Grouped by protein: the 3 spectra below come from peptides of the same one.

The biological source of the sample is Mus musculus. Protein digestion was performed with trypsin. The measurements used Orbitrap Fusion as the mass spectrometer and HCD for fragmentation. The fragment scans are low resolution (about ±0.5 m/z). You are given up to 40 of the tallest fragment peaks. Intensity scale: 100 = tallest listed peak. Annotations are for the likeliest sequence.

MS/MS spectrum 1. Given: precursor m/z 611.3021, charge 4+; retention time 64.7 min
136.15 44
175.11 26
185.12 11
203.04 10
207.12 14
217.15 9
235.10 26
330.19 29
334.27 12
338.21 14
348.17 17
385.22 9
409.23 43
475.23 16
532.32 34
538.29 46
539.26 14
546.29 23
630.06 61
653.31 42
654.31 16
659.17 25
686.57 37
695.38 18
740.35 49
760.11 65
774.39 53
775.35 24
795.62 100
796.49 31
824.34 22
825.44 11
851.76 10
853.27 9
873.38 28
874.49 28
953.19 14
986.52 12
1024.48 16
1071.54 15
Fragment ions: {"136.15": "Y immonium", "175.11": "y1", "338.21": "y2", "348.17": "b5²⁺", "385.22": "b3", "409.23": "y3", "532.32": "b4", "538.29": "y4", "539.26": "y4 13C", "630.06": "b10²⁺", "653.31": "y5", "654.31": "y5 13C", "686.57": "b11²⁺", "695.38": "b5", "740.35": "y6", "760.11": "b12²⁺", "795.62": "b13²⁺", "824.34": "b6", "825.44": "b6 13C", "851.76": "b14²⁺", "853.27": "y7", "874.49": "y15²⁺", "953.19": "b16²⁺", "1024.48": "b8", "1071.54": "y9"}
Call: NRNFYELSPHIFALSDEAYR
Reliability: high
Other candidates: none found

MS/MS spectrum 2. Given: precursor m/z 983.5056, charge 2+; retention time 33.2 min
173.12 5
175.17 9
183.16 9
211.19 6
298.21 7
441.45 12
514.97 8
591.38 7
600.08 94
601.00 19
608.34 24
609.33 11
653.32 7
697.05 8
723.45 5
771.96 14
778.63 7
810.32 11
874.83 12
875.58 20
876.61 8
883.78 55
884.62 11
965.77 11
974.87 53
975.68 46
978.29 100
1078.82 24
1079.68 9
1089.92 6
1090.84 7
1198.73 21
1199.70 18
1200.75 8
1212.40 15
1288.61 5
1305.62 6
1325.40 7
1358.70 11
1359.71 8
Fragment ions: {"173.12": "a2", "175.17": "y1", "183.16": "b2-H2O", "298.21": "b3", "591.38": "y4-NH3", "608.34": "y4", "609.33": "y4 13C", "653.32": "y10²⁺", "697.05": "y11²⁺", "723.45": "y5", "778.63": "y12²⁺", "883.78": "y14²⁺", "974.87": "parent-H2O²⁺", "1288.61": "y10-NH3", "1305.62": "y10", "1358.70": "b12", "1359.71": "b12 13C"}
Call: SLPIYSPEKVEDYRNR
Reliability: high
Other candidates: none found

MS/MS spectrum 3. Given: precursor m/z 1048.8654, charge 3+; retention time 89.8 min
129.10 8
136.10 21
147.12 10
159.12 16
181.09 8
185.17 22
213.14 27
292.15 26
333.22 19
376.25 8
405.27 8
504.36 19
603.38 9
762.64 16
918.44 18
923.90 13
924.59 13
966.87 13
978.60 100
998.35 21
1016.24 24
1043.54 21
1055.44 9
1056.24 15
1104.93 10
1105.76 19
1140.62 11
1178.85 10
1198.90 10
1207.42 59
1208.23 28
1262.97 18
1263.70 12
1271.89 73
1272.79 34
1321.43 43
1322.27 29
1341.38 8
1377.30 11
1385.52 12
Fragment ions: {"129.10": "y1-H2O", "136.10": "Y immonium", "147.12": "y1", "159.12": "W immonium", "185.17": "a2", "213.14": "b2", "333.22": "y2", "376.25": "b3", "504.36": "b4", "603.38": "b5", "762.64": "y12²⁺", "924.59": "b16²⁺", "978.60": "y8", "998.35": "y16²⁺", "1016.24": "y25³⁺", "1055.44": "y17²⁺", "1104.93": "y18²⁺", "1178.85": "y19²⁺", "1207.42": "y20²⁺", "1271.89": "y21²⁺", "1321.43": "y22²⁺", "1341.38": "b23²⁺", "1385.52": "y23²⁺"}
Call: VLYQVEGFVDKNNDLLYRDLSQAMWK
Reliability: high
Other candidates: none found

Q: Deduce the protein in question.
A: Unconventional myosin-Ib (Myo1b, P46735).

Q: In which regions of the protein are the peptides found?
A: SLPIYSPEKVEDYRNR (60-75), NRNFYELSPHIFALSDEAYR (74-93), VLYQVEGFVDKNNDLLYRDLSQAMWK (519-544).

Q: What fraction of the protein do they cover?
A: 60 of 1107 residues; coverage 5%.